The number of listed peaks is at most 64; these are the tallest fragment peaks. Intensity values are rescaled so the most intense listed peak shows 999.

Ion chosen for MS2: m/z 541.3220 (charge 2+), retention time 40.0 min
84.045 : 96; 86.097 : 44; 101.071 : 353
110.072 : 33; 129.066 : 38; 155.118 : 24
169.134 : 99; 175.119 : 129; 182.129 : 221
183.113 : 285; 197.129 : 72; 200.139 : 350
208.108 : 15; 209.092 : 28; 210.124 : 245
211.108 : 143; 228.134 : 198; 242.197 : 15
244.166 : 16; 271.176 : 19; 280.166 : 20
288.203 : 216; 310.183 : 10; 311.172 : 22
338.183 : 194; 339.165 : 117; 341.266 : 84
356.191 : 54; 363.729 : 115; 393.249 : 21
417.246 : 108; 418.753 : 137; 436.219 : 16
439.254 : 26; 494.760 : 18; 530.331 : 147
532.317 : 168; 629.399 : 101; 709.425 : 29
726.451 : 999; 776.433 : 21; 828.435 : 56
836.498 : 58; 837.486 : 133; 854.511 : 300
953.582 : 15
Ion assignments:
84.05	imm E-H2O
86.10	imm L/I
101.07	a1
169.13	internal-PV-CO
175.12	y1
197.13	internal-PV
200.14	a2
210.12	b2-H2O
211.11	b2-NH3
228.13	b2
271.18	y2-NH3
288.20	y2
338.18	b3-H2O
339.17	b3-NH3
356.19	b3
363.73	y6 2+
417.25	y3
418.75	y7-H2O 2+
436.22	b4-NH3
439.25	internal-PVIE
530.33	y4
532.32	parent-H2O 2+
629.40	y5
709.43	y6-NH3
726.45	y6
776.43	b7-H2O
836.50	y7-H2O
837.49	y7-NH3
854.51	y7
953.58	y8
Peptide call: QVQPVIELR (confidence 99%)
Formula: C48H84N14O14
Precursor error: +0.3 ppm
Matched intensity: 84%
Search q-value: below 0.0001
Protein: Type 1 encapsulin shell protein (FRAAL4503, Q0RH88)
Location: 72-80
Protein's organism: Frankia alni

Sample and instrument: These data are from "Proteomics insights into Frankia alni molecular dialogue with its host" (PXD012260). The sample material stems from Frankia alni ACN14a. Conditions of this sample: strain: ACN14a. Protease for the digest: trypsin. The instrument was Q Exactive.